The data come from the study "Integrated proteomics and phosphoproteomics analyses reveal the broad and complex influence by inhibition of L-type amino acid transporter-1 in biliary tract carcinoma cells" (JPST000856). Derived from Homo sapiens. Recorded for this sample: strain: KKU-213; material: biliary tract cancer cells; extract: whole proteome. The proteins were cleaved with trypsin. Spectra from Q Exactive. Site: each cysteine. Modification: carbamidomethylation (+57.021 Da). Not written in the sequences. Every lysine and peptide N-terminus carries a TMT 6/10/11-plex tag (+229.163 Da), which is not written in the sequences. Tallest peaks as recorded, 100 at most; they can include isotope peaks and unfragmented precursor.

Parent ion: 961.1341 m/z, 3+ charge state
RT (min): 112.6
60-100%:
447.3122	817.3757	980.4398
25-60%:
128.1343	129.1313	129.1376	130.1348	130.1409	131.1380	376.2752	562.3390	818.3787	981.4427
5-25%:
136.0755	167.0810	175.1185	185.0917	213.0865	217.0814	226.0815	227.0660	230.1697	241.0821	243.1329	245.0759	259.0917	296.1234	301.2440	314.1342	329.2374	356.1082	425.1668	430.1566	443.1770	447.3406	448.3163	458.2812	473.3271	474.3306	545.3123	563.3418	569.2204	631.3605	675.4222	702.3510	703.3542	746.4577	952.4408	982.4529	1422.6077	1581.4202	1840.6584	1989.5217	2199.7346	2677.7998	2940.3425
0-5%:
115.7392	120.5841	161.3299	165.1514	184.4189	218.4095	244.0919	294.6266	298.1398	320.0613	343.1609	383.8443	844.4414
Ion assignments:
reporter ion	128.13
reporter ion	129.13
reporter ion	129.14
reporter ion	130.13
reporter ion	130.14
reporter ion	131.14
Imm-Y	136.08
internal PS-18	167.08
internal PS	185.09
internal SE	217.08
internal EN-18	226.08
internal ED-18	227.07
whole tag	230.17
internal EE-18	241.08
internal EL	243.13
internal EN	244.09
internal ED	245.08
internal EE	259.09
internal PSE-18	296.12
a1	301.24
internal PSE	314.13
b1	329.24
y1	376.28
internal DENA	430.16
internal PSEE	443.18
y2	447.31
y2 iso1	448.32
b2	458.28
y3-17	545.31
y3	562.34
y3 iso1	563.34
y4	675.42
b4	702.35
b4 iso1	703.35
y5	746.46
b5	817.38
b5 iso1	818.38
a6	952.44
b6	980.44
b6 iso1	981.44
b6 iso2	982.45
b10	1422.61
Possible peptides:
  VEEDDYPSEELLEDENAIN[+0.9840]AK: 0.99
Molecular formula: C118[13C]8H195N25[15N]2O49
Monoisotopic mass: 2880.3806 Da
Bond coverage: 11 of 20
Source protein: Transport and Golgi organization protein 1 homolog (MIA3, Q5JRA6)
Residues: 720-740
Observed mass: 2880.380 Da